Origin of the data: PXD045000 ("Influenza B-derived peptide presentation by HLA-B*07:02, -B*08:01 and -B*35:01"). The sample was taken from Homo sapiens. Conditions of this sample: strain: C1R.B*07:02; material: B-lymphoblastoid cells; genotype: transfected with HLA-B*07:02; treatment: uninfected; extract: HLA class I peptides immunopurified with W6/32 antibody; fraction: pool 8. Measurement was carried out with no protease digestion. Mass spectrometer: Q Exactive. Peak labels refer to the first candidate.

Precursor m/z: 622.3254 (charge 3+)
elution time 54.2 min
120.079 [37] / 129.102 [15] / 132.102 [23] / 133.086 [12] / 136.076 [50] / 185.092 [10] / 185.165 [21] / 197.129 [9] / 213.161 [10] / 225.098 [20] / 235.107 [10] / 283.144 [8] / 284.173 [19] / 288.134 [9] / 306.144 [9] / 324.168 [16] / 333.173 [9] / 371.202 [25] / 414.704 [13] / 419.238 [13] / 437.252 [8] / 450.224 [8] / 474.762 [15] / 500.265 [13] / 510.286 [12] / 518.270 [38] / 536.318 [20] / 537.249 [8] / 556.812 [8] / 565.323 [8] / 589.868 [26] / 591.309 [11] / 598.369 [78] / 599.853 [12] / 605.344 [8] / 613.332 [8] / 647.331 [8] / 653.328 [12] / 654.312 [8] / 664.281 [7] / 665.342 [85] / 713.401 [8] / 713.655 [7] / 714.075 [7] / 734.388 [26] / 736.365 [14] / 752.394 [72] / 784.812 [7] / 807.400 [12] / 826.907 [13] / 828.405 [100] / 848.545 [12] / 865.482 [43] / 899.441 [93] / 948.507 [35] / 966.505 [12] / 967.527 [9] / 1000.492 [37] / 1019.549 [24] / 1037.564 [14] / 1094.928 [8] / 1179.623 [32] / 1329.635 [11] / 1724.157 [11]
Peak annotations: [(120.079, "immonium F"), (129.102, "y_1-H2O"), (136.076, "immonium Y"), (185.165, "a_2"), (213.161, "b_2"), (225.098, "int. SH"), (235.107, "int. AY"), (284.173, "y_2"), (324.168, "y_5-H2O 2+"), (333.173, "y_5 2+"), (371.202, "y_3"), (414.704, "y_6 2+"), (419.238, "b_4-H2O"), (437.252, "b_4"), (450.224, "y_7 2+"), (474.762, "b_9-H2O 2+"), (500.265, "y_4-H2O"), (510.286, "b_10-H2O 2+"), (518.270, "y_4"), (536.318, "b_5"), (605.344, "b_6-H2O"), (647.331, "y_5-H2O"), (665.342, "y_5"), (734.388, "b_7-H2O"), (752.394, "b_7"), (826.907, "y_14 2+"), (828.405, "y_6"), (865.482, "b_8"), (899.441, "y_7"), (948.507, "b_9-H2O"), (1000.492, "y_8"), (1019.549, "b_10-H2O"), (1037.564, "b_10"), (1329.635, "y_11")]
Best hit: VLSHVSELTAYFFSHK (prob. 99%)
Modifications: none
Molecular formula: C88H129N21O24
Monoisotopic mass: 1863.9519 Da
Precursor error: +1.3 ppm
Cleavages seen: 11 of 15
Precursor neutral mass: 1863.954 Da
Stretches of unproven order: V1-L2, S3-H4, S6-E7, H15-K16